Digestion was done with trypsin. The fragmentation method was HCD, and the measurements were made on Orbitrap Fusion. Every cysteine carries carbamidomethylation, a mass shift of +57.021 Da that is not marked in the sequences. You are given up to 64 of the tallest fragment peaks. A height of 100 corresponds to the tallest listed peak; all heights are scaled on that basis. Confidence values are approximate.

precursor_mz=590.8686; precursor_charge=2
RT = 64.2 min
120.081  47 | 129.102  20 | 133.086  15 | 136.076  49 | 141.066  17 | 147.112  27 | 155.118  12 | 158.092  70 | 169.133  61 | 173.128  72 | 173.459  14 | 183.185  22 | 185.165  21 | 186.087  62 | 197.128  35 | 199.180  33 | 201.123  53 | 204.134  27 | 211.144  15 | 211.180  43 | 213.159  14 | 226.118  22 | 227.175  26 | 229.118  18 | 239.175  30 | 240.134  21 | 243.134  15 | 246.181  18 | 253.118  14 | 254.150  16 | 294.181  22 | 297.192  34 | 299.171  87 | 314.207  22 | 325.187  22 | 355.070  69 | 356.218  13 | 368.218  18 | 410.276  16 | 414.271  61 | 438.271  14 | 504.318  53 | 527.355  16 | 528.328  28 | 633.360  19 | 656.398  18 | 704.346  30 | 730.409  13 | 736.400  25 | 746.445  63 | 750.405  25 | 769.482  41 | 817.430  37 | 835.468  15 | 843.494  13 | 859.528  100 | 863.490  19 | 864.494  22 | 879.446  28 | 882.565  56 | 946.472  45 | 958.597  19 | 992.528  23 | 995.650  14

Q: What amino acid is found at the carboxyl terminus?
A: K (lysine).

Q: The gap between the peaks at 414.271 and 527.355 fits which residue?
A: The peaks are 113.084 apart, matching leucine or isoleucine (L/I) with residue mass 113.084.

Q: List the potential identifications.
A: NAIILQ[+0.9840]LPIGK
Estimated probability: 99%

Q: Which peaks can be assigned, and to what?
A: 147.112 y1; 204.134 y2; 414.271 y4; 527.355 y5; 656.398 y6; 769.482 y7; 882.565 y8; 995.650 y9; 186.087 b2; 299.171 b3; 129.102 y1-H2O; 158.092 a2; 356.218 internal ILQ[+0.9840]

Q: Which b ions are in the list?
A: b2 and b3.

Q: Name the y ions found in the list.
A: y1, y2, y4, y5, y6, y7, y8 and y9.